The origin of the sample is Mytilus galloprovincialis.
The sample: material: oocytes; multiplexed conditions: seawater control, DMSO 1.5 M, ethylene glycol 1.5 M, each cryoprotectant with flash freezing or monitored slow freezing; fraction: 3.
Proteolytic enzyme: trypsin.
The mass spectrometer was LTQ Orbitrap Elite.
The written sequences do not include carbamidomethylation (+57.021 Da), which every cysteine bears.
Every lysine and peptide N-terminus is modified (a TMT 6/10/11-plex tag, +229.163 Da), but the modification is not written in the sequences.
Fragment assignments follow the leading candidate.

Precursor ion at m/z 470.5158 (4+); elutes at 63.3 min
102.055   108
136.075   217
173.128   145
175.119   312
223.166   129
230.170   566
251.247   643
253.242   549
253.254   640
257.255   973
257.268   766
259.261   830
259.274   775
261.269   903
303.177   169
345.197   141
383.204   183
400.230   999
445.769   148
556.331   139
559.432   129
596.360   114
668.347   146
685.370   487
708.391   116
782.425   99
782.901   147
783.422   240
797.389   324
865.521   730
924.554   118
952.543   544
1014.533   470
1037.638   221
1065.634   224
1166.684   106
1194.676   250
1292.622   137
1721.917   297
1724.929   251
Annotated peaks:
| m/z | ion |
|---|---|
| 102.055 | immonium E |
| 136.075 | immonium Y |
| 175.119 | y1 |
| 230.170 | whole tag |
| 303.177 | y3 |
| 383.204 | y4-NH3 |
| 400.230 | y4 |
| 556.331 | y5 |
| 559.432 | a1 |
| 668.347 | y6-NH3 |
| 685.370 | y6 |
| 797.389 | y7-NH3 |
| 865.521 | b3 |
| 924.554 | a4 |
| 952.543 | b4 |
| 1014.533 | y9 |
| 1037.638 | a5 |
| 1065.634 | b5 |
| 1166.684 | a6 |
| 1194.676 | b6 |
| 1292.622 | y11 |
Suggested sequence: KYDSIEERPAGR - 0.99
Mods: only the fixed ones
Chemical formula: C76[13C]8H137N21[15N]2O25
Monoisotopic mass: 1878.0365 Da
Backbone bonds with an ion: 9 of 11
From protein: Niemann-Pick C1 protein (MGAL_10B056956, A0A8B6FCZ5)
Location: 312-323
Species: Mytilus galloprovincialis
Precursor neutral mass: 1878.034 Da
Stretches of unproven order: Y2-D3, A10-G11